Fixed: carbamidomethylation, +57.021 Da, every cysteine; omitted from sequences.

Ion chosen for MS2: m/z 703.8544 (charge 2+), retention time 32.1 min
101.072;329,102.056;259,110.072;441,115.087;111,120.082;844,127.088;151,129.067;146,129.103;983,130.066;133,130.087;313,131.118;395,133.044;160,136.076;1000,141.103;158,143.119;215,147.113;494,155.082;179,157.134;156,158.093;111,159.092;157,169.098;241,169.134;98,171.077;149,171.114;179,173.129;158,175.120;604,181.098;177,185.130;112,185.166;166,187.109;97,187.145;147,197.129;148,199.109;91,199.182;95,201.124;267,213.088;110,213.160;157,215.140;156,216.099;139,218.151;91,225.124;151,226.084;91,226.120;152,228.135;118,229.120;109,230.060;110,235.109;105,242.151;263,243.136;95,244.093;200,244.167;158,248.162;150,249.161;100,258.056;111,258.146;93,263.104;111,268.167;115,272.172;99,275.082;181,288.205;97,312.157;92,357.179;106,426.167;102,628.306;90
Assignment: LQDFYIDTYTK
Chance of being right: 90%
Monoisotopic mass: 1405.6765 Da | Precursor error: +12.6 ppm | Bonds covered: 4 of 10 | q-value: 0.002 | Taxon: Cavia porcellus | Precursor neutral mass: 1405.694 Da
Labelled peaks:
101.072  Imm-Q
120.082  Imm-F
129.103  y1-H2O
130.087  y1-NH3
136.076  Imm-Y
147.113  y1
225.124  b2-NH3
242.151  b2
248.162  y2
357.179  b3
426.167  internal DFY

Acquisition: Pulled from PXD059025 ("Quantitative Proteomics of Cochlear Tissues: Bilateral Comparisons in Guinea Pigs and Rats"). The study covers Rattus norvegicus and Cavia porcellus. Digested with trypsin. Recorded with HCD fragmentation (instrument: Q Exactive).